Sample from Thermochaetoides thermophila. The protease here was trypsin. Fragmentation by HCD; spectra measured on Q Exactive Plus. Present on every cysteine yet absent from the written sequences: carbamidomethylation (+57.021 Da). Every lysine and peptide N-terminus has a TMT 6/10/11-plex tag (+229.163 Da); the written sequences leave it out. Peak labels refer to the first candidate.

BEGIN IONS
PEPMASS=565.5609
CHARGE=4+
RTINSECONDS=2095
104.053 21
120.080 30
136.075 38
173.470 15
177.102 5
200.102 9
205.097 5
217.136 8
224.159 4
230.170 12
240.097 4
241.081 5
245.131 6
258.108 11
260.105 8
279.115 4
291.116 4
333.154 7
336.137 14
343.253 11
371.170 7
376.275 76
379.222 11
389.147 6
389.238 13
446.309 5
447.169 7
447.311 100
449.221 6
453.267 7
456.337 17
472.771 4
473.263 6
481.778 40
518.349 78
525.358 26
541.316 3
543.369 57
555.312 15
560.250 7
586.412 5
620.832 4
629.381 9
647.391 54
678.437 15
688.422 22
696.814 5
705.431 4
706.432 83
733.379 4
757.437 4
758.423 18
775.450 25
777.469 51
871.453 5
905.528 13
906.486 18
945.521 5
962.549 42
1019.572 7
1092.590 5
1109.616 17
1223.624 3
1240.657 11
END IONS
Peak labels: 376.275: y1 | 447.311: y2 | 224.159: y2^2+ | 518.349: y3 | 647.391: y4 | 775.450: y5 | 906.486: y6 | 1019.572: y7 | 343.253: b1 | 456.337: b2 | 543.369: b3 | 706.432: b4 | 777.469: b5 | 905.528: b6 | 962.549: b7 | 1109.616: b8 | 1240.657: b9 | 629.381: y4-18 | 757.437: y5-18 | 758.423: y5-17 | 379.222: y5-18^2+ | 525.358: b3-18 | 688.422: b4-18 | 945.521: b7-17 | 1092.590: b8-17 | 1223.624: b9-17 | 678.437: a4 | 177.102: internal-GF-28 | 200.102: internal-AQ | 205.097: internal-GF | 217.136: internal-ML-28 | 240.097: internal-QE-18 | 245.131: internal-ML | 258.108: internal-QE | 260.105: internal-MQ | 279.115: internal-FM | 333.154: internal-QGF | 336.137: internal-GFM | 389.147: internal-MQE | 449.221: internal-GFML | 104.053: Imm-M | 120.080: Imm-F | 136.075: Imm-Y | 230.170: whole tag
Putative peptide: IISYAQGFMLMQEAAK
Confidence: 0.99
Modified residues: only the fixed ones
Share of listed intensity explained: 86%
Source protein: 6-phosphogluconate dehydrogenase, decarboxylating (CTHT_0060270, G0SEZ8)
Residues: 370-385
Species: Chaetomium thermophilum
Measured neutral mass: 2258.214 Da
Order not fixed by the main ion series: none